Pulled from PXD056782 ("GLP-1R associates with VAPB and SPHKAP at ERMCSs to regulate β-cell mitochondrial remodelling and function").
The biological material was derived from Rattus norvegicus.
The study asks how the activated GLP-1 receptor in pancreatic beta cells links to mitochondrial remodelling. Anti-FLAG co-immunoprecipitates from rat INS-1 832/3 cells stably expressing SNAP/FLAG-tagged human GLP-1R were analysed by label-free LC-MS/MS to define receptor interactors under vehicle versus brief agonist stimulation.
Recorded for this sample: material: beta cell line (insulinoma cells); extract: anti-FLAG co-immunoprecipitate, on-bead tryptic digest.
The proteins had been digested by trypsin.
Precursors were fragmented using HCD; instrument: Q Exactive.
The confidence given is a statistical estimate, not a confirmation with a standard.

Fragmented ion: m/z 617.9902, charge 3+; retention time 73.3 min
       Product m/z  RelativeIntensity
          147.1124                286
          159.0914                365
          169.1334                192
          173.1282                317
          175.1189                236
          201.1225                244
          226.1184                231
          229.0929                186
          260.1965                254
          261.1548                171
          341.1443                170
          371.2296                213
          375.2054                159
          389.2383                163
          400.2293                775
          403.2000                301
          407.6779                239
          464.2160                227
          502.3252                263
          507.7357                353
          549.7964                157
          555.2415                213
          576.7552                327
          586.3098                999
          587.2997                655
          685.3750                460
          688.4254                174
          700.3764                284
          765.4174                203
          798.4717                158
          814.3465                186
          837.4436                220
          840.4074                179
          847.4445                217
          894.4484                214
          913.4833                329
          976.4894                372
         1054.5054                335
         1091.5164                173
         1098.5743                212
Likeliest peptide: LKEEPQDVDLVWPQR
Confidence in the match: 99%
Modified residues: none | Formula: C83H130N22O26 | Monoisotopic mass: 1850.9527 Da | Precursor error: -2.1 ppm | Share of listed intensity explained: 39% | Backbone bonds with an ion: 8 of 14 | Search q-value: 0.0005 | Organism: Rattus norvegicus
Labelled peaks: 586.3098: y4, 400.2293: y3, 685.3750: y5, 159.0914: imm. W, 1054.5054: b9, 913.4833: y7, 175.1189: y1, 555.2415: internal PQDVD, 371.2296: b3, 840.4074: b7, 341.1443: internal PQD, 798.4717: y6